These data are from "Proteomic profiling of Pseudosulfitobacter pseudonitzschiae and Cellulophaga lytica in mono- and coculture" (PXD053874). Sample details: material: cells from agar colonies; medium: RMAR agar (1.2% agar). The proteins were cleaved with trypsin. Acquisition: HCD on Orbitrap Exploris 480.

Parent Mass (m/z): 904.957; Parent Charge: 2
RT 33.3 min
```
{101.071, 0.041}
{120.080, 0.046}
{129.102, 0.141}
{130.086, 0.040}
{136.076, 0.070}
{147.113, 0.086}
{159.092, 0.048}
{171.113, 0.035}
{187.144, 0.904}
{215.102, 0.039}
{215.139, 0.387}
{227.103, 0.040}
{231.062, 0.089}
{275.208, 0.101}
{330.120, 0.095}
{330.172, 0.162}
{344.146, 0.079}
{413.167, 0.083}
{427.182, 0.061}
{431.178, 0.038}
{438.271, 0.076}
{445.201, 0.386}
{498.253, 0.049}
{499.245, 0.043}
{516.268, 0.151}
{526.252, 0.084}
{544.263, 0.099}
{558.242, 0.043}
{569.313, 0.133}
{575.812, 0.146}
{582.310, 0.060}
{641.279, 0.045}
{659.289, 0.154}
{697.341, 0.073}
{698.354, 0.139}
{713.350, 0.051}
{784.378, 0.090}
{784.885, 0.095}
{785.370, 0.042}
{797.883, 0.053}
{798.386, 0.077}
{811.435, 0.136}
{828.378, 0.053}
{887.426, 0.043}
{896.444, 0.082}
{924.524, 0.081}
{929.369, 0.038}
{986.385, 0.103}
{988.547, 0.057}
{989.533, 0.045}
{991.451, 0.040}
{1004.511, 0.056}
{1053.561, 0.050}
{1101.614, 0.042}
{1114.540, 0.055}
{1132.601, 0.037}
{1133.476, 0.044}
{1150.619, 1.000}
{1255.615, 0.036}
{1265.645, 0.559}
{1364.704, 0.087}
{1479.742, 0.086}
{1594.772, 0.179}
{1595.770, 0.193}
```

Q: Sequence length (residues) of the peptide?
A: A total of 15 residues.

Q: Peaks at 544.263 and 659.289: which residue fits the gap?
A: The two peaks differ by 115.026; this matches aspartate (D), residue mass 115.027.

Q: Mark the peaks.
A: {"147.113": "y1", "275.208": "y2", "438.271": "y3", "569.313": "y4", "698.354": "y5", "811.435": "y6", "924.524": "y7", "1053.561": "y8", "1150.619": "y9", "575.812": "y9++", "1265.645": "y10", "1364.704": "y11", "1479.742": "y12", "1594.772": "y13", "797.883": "y13++", "215.139": "b2", "544.263": "b5", "659.289": "b6", "129.102": "y1-H2O", "130.086": "y1-NH3", "1132.601": "y9-H2O", "427.182": "b4-H2O", "526.252": "b5-H2O", "641.279": "b6-H2O", "187.144": "a2", "516.268": "a5", "896.444": "parent-NH3++", "215.102": "DV internal", "227.103": "PE internal", "231.062": "DD internal", "344.146": "LDD internal", "582.310": "PELLE internal", "713.350": "PELLEM internal", "136.076": "imm. Y", "798.386": "y13++ isotope", "1595.770": "y13 isotope"}

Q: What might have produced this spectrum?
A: TLDDVDPELLEMYKK
Estimated confidence: 0.99

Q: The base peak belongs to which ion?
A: m/z 1150.619 corresponds to y9, i.e. the last 9 residues (PELLEMYKK), charge 1+.